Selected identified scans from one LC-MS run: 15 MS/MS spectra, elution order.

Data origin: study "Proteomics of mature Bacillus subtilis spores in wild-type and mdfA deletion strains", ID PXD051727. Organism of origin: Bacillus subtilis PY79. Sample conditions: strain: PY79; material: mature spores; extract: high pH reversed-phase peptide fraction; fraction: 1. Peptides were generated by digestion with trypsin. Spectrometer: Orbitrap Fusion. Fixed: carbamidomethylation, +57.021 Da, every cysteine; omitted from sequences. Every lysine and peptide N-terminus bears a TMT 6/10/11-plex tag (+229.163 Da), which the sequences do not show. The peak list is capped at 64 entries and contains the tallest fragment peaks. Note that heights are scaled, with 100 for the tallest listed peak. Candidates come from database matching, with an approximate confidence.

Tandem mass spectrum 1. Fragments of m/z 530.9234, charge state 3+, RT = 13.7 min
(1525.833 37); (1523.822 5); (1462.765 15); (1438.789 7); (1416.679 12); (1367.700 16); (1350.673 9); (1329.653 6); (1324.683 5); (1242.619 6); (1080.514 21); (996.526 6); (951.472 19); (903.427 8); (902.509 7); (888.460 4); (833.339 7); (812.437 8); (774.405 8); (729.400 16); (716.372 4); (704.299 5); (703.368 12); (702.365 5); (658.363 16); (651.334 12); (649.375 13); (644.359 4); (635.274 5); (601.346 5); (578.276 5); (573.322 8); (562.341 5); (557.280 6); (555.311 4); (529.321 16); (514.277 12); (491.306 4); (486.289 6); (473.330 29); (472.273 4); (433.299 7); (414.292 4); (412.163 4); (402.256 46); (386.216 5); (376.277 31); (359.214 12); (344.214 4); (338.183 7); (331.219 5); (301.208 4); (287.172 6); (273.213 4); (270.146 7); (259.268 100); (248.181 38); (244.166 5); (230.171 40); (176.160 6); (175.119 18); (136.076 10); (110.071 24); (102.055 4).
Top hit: ALDEAM[Oxidation]HQM[Oxidation]QR, 90%
Ions assigned:
imm. E: 102.055
imm. H: 110.071
y(1): 175.119
cleaved tag: 230.171
a(1): 273.213
b(1): 301.208
y(3)-CH4SO: 386.216
b(2): 414.292
y(4)-CH4SO: 514.277
b(3): 529.321
y(4): 578.276
y(5)-CH4SO: 651.334
b(4): 658.363
b(5): 729.400
b(6)-CH4SO: 812.437

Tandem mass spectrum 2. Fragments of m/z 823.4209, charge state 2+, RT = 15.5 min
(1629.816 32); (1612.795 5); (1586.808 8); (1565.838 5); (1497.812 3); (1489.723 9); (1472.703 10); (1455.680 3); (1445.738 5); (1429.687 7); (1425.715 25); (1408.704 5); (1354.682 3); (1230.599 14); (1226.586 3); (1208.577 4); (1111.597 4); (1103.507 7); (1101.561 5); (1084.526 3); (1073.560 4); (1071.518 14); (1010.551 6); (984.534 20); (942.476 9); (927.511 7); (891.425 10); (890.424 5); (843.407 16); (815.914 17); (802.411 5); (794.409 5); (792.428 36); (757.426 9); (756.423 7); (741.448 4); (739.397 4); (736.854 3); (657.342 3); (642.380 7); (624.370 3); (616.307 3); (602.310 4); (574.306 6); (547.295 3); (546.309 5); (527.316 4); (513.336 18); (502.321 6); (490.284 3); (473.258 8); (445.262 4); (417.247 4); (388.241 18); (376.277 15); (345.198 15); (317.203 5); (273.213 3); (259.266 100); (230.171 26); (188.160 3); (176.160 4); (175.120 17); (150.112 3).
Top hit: GTRPDTNEEIER, 90%
Ions assigned:
y(1): 175.120
cleaved tag: 230.171
b(2): 388.241
y(3): 417.247
b(3)-NH3: 527.316
b(4)-NH3: 624.370
b(5)-NH3: 739.397
b(5): 756.423
y(7): 890.424

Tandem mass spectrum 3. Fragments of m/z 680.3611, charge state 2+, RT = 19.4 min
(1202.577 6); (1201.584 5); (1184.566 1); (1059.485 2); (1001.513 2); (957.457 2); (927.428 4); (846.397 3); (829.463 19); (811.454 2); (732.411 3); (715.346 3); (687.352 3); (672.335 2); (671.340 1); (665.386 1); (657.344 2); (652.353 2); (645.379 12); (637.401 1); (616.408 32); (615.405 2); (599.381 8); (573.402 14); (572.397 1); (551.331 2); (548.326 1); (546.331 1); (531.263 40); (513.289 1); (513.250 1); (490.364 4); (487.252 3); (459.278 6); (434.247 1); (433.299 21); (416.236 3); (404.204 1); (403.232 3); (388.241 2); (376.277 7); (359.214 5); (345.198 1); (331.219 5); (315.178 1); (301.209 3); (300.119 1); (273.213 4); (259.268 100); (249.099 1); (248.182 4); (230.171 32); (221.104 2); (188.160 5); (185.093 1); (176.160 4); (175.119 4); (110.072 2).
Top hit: EGDPSPDGK, 99%
Ions assigned:
cleaved tag: 230.171
int DPS: 300.119
a(1): 331.219
b(1): 359.214
y(1): 376.277
a(2): 388.241
b(2): 416.236
y(2): 433.299
b(3)-H2O: 513.250
b(3): 531.263
y(3): 548.326
y(4): 645.379
a(5): 687.352
b(5): 715.346
y(5): 732.411
y(6)-H2O: 811.454
y(6): 829.463
b(7): 927.428
y(8): 1001.513
Likely interfering peptide: APDGSPSDVER (2+), giving y(1) 175.119, y(3) 403.232, b(3) 513.289, b(5) 657.344, y(8) 846.397, b(10) 1184.566

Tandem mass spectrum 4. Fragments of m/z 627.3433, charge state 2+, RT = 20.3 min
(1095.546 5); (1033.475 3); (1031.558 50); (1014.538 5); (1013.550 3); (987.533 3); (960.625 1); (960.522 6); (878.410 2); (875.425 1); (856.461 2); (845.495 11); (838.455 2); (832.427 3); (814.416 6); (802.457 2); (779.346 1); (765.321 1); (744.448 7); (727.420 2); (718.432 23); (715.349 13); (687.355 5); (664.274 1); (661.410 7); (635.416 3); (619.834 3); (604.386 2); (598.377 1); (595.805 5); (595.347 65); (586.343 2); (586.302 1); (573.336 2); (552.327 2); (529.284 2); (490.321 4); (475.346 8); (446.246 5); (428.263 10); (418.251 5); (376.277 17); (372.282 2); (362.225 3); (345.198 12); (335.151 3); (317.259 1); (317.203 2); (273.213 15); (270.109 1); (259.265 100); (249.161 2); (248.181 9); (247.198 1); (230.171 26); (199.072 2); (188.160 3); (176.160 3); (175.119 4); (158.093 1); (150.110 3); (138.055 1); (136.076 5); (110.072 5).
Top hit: DTM[Oxidation]GEVK, 90%
Ions assigned:
cleaved tag: 230.171
a(1): 317.203
b(1): 345.198
y(1): 376.277
a(2): 418.251
b(2): 446.246
y(2): 475.346
b(3)-CH4SO: 529.284
b(4)-CH4SO: 586.302
p-CH4SO 2+: 595.347
y(3): 604.386
y(4): 661.410
b(5)-CH4SO: 715.349
y(5)-CH4SO: 744.448
b(5): 779.346
b(6)-CH4SO: 814.416
y(6)-CH4SO: 845.495
b(6): 878.410

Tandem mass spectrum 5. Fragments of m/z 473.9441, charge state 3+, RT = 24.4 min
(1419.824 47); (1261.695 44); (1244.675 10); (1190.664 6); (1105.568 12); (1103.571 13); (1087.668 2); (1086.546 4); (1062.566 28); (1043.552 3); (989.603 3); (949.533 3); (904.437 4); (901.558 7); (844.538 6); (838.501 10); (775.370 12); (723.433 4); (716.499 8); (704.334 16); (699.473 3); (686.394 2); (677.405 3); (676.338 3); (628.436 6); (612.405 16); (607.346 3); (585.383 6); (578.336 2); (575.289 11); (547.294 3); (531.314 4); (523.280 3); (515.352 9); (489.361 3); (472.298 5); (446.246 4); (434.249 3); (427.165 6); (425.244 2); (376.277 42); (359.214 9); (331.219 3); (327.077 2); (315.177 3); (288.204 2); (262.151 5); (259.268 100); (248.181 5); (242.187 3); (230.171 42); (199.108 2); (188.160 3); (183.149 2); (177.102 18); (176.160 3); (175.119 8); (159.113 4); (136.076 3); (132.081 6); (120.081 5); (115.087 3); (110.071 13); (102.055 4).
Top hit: ESEEALRK, 99%
Ions assigned:
imm. E: 102.055
cleaved tag: 230.171
a(1): 331.219
b(1): 359.214
y(1): 376.277
b(2): 446.246
y(2)-NH3: 515.352
y(7) 2+: 531.314
a(3): 547.294
b(3): 575.289
y(3)-NH3: 628.436
a(4): 676.338
y(4)-NH3: 699.473
b(4): 704.334
y(4): 716.499
b(5): 775.370
p: 1419.824

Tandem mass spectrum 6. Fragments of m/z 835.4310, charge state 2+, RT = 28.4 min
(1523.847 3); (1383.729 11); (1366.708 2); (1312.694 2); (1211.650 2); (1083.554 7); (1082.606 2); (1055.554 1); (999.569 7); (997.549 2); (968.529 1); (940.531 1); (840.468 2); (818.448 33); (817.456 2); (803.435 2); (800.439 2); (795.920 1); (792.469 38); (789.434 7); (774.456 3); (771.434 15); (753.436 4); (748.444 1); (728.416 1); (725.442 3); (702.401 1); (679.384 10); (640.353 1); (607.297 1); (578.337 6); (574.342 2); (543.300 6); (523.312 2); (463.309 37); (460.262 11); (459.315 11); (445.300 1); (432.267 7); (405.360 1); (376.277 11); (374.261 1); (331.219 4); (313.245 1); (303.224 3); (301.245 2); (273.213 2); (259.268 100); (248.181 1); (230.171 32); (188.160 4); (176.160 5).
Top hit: TEM[Oxidation]PISQDM[Oxidation]K, 90%
Ions assigned:
cleaved tag: 230.171
a(1): 303.224
b(1): 331.219
y(1): 376.277
a(2): 432.267
y(2)-CH4SO: 459.315
b(2): 460.262
y(2): 523.312
b(3)-CH4SO: 543.300
y(3)-CH4SO: 574.342
b(3): 607.297
b(4)-CH4SO: 640.353
y(4)-CH4SO: 702.401
b(5)-CH4SO: 753.436
y(5)-CH4SO: 789.434
p-CH4SO 2+: 803.435
b(6)-CH4SO: 840.468
b(7)-CH4SO: 968.529
y(7)-CH4SO: 999.569
b(8)-CH4SO: 1083.554

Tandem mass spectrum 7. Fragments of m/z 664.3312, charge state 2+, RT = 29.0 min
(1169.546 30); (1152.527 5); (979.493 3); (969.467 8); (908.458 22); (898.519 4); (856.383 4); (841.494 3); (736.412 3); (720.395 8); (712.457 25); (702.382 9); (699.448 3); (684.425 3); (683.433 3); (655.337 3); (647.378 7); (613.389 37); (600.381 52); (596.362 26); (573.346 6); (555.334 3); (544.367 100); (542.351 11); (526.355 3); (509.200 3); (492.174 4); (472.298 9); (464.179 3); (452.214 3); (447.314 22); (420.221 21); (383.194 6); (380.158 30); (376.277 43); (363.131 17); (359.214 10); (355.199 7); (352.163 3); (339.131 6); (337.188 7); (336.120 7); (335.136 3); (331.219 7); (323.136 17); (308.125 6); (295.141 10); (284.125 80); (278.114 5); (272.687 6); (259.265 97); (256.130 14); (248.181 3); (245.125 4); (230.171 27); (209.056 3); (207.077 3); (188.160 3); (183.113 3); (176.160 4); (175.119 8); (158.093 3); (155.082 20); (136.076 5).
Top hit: ELTYGDASSR, 90%
Ions assigned:
imm. Y: 136.076
y(1)-NH3: 158.093
y(1): 175.119
cleaved tag: 230.171
y(2)-NH3: 245.125
a(1): 331.219
b(1): 359.214
y(4): 420.221
b(2): 472.298
b(3)-H2O: 555.334
b(3): 573.346
p-H2O 2+: 655.337
b(4): 736.412
y(8): 856.383
b(6): 908.458
y(9): 969.467
b(7): 979.493

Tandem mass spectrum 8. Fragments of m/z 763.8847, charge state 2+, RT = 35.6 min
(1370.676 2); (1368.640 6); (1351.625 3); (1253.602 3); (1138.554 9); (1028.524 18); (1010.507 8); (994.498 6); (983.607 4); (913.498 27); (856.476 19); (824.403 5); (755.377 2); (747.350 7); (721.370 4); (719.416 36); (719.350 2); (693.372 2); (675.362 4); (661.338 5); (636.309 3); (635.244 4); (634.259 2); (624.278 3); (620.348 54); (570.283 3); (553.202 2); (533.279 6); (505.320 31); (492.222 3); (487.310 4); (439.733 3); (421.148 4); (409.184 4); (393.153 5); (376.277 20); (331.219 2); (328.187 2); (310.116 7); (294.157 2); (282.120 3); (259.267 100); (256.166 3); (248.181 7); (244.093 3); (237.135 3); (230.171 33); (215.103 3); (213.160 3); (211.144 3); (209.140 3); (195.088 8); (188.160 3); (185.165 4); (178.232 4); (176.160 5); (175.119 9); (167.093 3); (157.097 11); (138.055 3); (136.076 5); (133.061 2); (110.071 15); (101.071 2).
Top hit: TSDQYVSLNDR, 90%
Ions assigned:
imm. Q: 101.071
imm. Y: 136.076
y(1): 175.119
cleaved tag: 230.171
b(1): 331.219
b(3): 533.279
b(4): 661.338
p-NH3 2+: 755.377
b(5): 824.403
y(8): 994.498
b(7): 1010.507

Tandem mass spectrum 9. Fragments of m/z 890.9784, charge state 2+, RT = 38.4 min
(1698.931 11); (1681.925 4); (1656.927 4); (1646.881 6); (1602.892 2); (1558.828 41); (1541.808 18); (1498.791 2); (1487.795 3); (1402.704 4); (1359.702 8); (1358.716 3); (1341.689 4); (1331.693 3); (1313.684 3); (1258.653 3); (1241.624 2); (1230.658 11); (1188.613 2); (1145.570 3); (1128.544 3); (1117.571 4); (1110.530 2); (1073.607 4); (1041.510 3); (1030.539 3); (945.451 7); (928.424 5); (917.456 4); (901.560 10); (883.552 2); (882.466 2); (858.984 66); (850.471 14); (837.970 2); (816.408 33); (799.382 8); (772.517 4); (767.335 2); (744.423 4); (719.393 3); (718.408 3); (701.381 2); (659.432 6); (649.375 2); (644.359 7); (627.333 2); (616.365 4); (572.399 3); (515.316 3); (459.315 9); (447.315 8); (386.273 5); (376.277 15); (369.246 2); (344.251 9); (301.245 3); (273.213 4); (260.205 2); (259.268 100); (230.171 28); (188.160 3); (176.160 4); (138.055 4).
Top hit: REEGDEISLM[Oxidation]K, 99%
Ions assigned:
cleaved tag: 230.171
y(1): 376.277
b(1): 386.273
y(2)-CH4SO: 459.315
b(2): 515.316
y(3)-CH4SO: 572.399
a(3): 616.365
b(3)-NH3: 627.333
b(3): 644.359
y(4)-CH4SO: 659.432
b(4): 701.381
y(5)-CH4SO: 772.517
b(5)-NH3: 799.382
b(5): 816.408
p-CH4SO 2+: 858.984
p-NH3 2+: 882.466
y(6)-CH4SO: 901.560
a(6): 917.456
b(6)-NH3: 928.424
b(6): 945.451
b(7)-NH3: 1041.510
y(8)-CH4SO: 1073.607
a(8): 1117.571
b(8)-NH3: 1128.544
b(8): 1145.570
a(9): 1230.658
b(9)-NH3: 1241.624
b(9): 1258.653
y(10)-CH4SO: 1331.693
b(10)-CH4SO: 1341.689

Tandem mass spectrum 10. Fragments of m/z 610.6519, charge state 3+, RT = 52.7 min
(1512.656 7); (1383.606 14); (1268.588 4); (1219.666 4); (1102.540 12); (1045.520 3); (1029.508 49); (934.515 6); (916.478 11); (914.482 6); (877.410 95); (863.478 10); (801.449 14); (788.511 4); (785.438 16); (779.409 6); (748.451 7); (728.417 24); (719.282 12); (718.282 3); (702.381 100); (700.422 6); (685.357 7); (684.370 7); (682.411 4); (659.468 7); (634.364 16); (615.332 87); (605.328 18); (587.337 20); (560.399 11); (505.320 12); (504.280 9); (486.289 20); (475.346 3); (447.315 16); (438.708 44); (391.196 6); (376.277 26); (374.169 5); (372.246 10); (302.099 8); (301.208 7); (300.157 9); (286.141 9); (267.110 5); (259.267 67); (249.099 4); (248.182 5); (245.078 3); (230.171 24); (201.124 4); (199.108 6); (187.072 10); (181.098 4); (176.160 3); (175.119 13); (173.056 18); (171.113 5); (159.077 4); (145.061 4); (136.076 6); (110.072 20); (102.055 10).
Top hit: AANELGEDVPTISER, 99%
Ions assigned:
imm. E: 102.055
int GE-CO: 159.077
int LG: 171.113
y(1): 175.119
int PT-H2O: 181.098
int GE: 187.072
int PT: 199.108
int IS: 201.124
cleaved tag: 230.171
int ED: 245.078
int ELG: 300.157
b(1): 301.208
int GED: 302.099
b(2): 372.246
y(3)-NH3: 374.169
y(3): 391.196
b(3): 486.289
y(4): 504.280
a(4): 587.337
y(5): 605.328
b(4): 615.332
y(6)-H2O: 684.370
y(6)-NH3: 685.357
a(5): 700.422
y(6): 702.381
b(5): 728.417
b(6): 785.438
y(7): 801.449
b(7): 914.482
y(8): 916.478
b(8): 1029.508
y(9): 1045.520
y(10): 1102.540

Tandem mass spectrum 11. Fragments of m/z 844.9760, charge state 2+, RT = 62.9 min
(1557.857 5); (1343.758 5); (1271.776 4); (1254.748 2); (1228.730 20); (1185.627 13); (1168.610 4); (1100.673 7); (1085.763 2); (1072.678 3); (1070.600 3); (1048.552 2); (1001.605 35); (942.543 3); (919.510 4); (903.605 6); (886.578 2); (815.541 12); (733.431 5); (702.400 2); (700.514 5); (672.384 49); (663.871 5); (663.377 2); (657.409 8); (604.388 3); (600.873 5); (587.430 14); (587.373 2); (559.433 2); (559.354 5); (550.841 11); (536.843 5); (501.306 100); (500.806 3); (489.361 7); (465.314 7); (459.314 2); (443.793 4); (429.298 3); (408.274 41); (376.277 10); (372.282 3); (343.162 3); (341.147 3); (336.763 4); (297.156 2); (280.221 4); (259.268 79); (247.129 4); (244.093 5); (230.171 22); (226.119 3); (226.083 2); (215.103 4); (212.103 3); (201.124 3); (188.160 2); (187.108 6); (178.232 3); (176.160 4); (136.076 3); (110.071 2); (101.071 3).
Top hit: KIDADVQDVDL, 99%
Ions assigned:
imm. Q: 101.071
int DV-CO: 187.108
int DV: 215.103
cleaved tag: 230.171
int QD: 244.093
y(2): 247.129
int DVQ: 343.162
b(5) 2+: 501.306
b(6) 2+: 550.841
a(1): 559.433
b(1): 587.430
b(8)-H2O 2+: 663.377
b(8)-NH3 2+: 663.871
b(8) 2+: 672.384
b(2): 700.514
b(3): 815.541
b(4): 886.578
b(5): 1001.605
a(6): 1072.678
b(6): 1100.673
b(7): 1228.730
b(8): 1343.758
b(10): 1557.857

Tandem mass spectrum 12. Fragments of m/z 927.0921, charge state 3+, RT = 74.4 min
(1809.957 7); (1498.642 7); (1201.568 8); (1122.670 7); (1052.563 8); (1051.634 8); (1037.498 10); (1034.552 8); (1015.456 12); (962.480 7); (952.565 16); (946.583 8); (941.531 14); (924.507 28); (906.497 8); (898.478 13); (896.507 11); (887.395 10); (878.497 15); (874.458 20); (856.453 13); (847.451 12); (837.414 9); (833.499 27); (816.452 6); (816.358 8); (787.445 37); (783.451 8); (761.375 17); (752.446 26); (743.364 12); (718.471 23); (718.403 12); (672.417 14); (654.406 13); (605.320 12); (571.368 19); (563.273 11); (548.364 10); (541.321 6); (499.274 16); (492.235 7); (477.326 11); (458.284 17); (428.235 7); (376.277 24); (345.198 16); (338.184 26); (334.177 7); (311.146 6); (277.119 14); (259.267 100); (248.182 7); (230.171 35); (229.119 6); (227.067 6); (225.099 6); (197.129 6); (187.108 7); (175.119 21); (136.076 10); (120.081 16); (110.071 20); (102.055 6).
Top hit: M[Oxidation]DLIEDQDTEDTIQAYAEDYR, 90%
Ions assigned:
imm. E: 102.055
imm. Y: 136.076
y(1): 175.119
cleaved tag: 230.171
y(2): 338.184
b(2)-CH4SO: 428.235
b(2): 492.235
b(3)-CH4SO: 541.321
b(3): 605.320
b(4)-CH4SO: 654.406
b(4): 718.403
b(5)-CH4SO: 783.451
y(6): 816.358
b(5): 847.451
y(7): 887.395
b(6)-CH4SO: 898.478
b(6): 962.480
y(8): 1015.456

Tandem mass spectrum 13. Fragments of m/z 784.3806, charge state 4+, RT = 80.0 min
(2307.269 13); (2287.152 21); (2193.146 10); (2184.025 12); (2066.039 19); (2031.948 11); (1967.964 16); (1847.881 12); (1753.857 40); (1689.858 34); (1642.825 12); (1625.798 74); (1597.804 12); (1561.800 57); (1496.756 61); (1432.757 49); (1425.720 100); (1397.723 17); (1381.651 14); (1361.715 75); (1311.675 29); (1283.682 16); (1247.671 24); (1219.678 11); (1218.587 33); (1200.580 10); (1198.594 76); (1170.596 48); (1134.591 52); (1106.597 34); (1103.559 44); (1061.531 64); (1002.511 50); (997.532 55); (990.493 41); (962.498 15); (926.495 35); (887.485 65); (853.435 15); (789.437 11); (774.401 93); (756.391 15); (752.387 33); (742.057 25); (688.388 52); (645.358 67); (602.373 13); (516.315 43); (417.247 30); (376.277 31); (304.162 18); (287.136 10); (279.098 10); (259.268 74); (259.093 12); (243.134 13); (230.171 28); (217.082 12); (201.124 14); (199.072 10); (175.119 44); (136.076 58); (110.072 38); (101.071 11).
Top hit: M[Oxidation]LFDTHAHLNAEQYDTDLEEVIER, 99%
Ions assigned:
imm. Q: 101.071
imm. H: 110.072
imm. Y: 136.076
y(1): 175.119
int DT-H2O: 199.072
int DT: 217.082
cleaved tag: 230.171
int LE: 243.134
int EE: 259.093
int YD: 279.098
y(2)-NH3: 287.136
y(2): 304.162
y(3): 417.247
y(4): 516.315
y(5): 645.358
b(4)-CH4SO: 688.388
b(4): 752.387
y(6)-H2O: 756.391
y(6): 774.401
b(5)-CH4SO: 789.437
b(5): 853.435
y(7): 887.485
b(6)-CH4SO: 926.495
a(6): 962.498
b(6): 990.493
b(7)-CH4SO: 997.532
y(8): 1002.511
b(7): 1061.531
y(9): 1103.559
b(8)-CH4SO: 1134.591
a(8): 1170.596
b(8): 1198.594
y(10)-H2O: 1200.580
y(10): 1218.587
b(9)-CH4SO: 1247.671
a(9): 1283.682
b(9): 1311.675
b(10)-CH4SO: 1361.715
y(11): 1381.651
a(10): 1397.723
b(10): 1425.720
b(11)-CH4SO: 1432.757
b(11): 1496.756
b(12)-CH4SO: 1561.800
a(12): 1597.804
b(12): 1625.798
b(13)-CH4SO: 1689.858
b(13): 1753.857
b(15): 2031.948
b(17)-CH4SO: 2184.025

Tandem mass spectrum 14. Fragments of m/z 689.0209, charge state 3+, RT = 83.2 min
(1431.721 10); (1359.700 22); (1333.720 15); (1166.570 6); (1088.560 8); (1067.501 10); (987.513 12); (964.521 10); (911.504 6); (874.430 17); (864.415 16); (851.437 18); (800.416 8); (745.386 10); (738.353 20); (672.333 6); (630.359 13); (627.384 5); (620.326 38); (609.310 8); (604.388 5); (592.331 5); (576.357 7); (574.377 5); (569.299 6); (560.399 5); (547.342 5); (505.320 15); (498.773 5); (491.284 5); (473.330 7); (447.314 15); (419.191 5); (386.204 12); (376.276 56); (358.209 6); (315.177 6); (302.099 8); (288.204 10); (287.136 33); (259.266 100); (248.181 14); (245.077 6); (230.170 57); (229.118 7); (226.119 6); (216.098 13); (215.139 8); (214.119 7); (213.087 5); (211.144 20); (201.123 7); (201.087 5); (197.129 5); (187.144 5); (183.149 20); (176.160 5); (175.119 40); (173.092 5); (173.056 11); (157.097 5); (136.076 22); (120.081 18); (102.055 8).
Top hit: FNEPM[Oxidation]LTIEDAAAEIR, 99%
Ions assigned:
imm. E: 102.055
imm. F: 120.081
y(1): 175.119
int AAA: 214.119
cleaved tag: 230.170
y(2): 288.204
b(2): 491.284
a(3): 592.331
b(3): 620.326
y(6): 630.359
y(7): 745.386
b(5)-CH4SO: 800.416
b(5): 864.415
y(8): 874.430
y(9): 987.513
y(10): 1088.560

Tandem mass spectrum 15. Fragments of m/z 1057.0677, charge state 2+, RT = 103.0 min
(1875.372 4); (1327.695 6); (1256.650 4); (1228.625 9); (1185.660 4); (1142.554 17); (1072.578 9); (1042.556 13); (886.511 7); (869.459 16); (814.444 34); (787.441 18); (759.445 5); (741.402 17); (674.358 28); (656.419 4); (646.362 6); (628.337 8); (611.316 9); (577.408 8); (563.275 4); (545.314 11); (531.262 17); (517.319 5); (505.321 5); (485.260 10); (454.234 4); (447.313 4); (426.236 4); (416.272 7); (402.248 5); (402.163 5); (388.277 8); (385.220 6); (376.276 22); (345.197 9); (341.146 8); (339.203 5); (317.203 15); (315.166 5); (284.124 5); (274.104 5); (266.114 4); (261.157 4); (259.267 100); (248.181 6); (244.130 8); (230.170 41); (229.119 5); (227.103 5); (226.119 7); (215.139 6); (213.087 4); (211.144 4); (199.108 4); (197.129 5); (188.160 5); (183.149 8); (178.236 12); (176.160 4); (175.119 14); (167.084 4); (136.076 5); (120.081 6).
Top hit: SVEELVADLNSVPENIR, 99%
Ions assigned:
y(1): 175.119
cleaved tag: 230.170
int LNS: 315.166
b(1): 317.203
int PEN: 341.146
y(3)-NH3: 385.220
a(2): 388.277
y(3): 402.248
b(2): 416.272
int PENI: 454.234
a(3): 517.319
b(3): 545.314
y(5)-NH3: 611.316
y(5): 628.337
a(4): 646.362
b(4): 674.358
a(5): 759.445
b(5): 787.441
y(7): 814.444
b(6): 886.511
b(8): 1072.578
b(9): 1185.660